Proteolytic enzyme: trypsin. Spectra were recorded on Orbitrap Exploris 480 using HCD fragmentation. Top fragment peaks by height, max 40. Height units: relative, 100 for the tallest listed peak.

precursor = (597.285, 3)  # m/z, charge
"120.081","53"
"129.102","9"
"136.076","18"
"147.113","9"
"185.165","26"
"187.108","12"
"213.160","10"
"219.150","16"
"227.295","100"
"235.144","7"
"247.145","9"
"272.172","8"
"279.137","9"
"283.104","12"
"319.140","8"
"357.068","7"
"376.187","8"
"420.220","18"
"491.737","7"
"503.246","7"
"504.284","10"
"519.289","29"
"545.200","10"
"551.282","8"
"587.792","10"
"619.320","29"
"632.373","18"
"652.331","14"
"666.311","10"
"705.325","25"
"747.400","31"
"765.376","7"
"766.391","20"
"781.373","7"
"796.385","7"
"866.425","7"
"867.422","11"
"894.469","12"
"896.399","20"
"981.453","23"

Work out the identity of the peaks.
147.113 is y1, 551.282 is y4, 652.331 is y5, 781.373 is y6, 896.399 is y7, 619.320 is b5, 766.391 is b6, 129.102 is y1-H2O, 120.081 is b2-NH3^2, 136.076 is imm Y

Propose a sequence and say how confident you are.
1) VRYEAFQDETFQEK (prob. 0.99)

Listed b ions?
b5 and b6.

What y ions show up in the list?
y1, y4, y5, y6 and y7.

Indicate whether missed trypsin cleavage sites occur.
Yes; the enzyme missed 1, after R2.

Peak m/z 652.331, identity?
The peak at m/z 652.331 is assigned to y5, which represents the last 5 residues (TFQEK), charge 1+.